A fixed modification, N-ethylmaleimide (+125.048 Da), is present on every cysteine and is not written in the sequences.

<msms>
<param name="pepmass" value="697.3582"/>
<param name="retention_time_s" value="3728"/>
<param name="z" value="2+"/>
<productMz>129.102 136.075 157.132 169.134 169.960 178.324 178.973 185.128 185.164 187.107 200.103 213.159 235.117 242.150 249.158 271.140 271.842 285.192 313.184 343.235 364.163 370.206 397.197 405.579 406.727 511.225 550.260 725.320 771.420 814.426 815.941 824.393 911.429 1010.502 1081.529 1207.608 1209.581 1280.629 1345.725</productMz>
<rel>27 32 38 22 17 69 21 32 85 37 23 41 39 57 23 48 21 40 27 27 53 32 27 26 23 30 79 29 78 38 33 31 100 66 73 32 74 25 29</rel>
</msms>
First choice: LAGAAVDVFPHEPA - 0.99
Formula: C64H96N16O19
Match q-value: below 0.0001
Observed mass: 1392.702 Da
Specificity: one end was not made by the enzyme
Residues the ladder does not order: D7-F9, P10-E12, P13-A14
Ion assignments: y8+ at 911.429, y5+ at 550.260, y12+ at 1209.581, y10+ at 1081.529, y9+ at 1010.502, b3+ at 242.150, int. PHE at 364.163, int. AGAA at 271.140, a4+ at 285.192, a2+ at 157.132, y2+ at 187.107, b2+ at 185.128, b12+ at 1207.608, int. FPHE at 511.225, b4+ at 313.184, y13+ at 1280.629, int. AGA at 200.103

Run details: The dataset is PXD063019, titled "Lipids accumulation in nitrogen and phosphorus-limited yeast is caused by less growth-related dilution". Organisms in this study: Yarrowia lipolytica and Rhodotorula toruloides. Sample details: strain: IFO0880; material: cells; method: label-free data-dependent acquisition, Orbitrap Fusion Lumos. Enzyme used for proteolysis: trypsin. Fragmentation = HCD.